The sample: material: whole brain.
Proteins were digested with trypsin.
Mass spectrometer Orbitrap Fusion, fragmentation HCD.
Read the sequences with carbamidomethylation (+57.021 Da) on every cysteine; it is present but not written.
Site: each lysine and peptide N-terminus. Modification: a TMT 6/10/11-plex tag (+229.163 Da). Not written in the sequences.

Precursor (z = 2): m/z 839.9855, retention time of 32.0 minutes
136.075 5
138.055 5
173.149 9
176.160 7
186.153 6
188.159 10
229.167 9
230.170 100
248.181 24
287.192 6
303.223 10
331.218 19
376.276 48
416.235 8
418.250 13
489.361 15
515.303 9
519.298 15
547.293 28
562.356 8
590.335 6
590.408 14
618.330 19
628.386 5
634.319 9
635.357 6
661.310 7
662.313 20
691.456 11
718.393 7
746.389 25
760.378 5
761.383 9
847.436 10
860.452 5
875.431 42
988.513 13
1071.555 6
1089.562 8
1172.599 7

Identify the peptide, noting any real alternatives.
TSEAQELTTIK [99%]

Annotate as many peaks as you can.
tag ion	230.170
a_1	303.223
b_1	331.218
y_1	376.276
b_2	418.250
y_2	489.361
a_3	519.298
b_3	547.293
a_4	590.335
y_3	590.408
b_4	618.330
y_4	691.456
a_5	718.393
b_5	746.389
a_6	847.436
b_6	875.431
b_7	988.513
b_8-H2O	1071.555
b_8	1089.562
b_9-H2O	1172.599

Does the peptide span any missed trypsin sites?
No missed sites.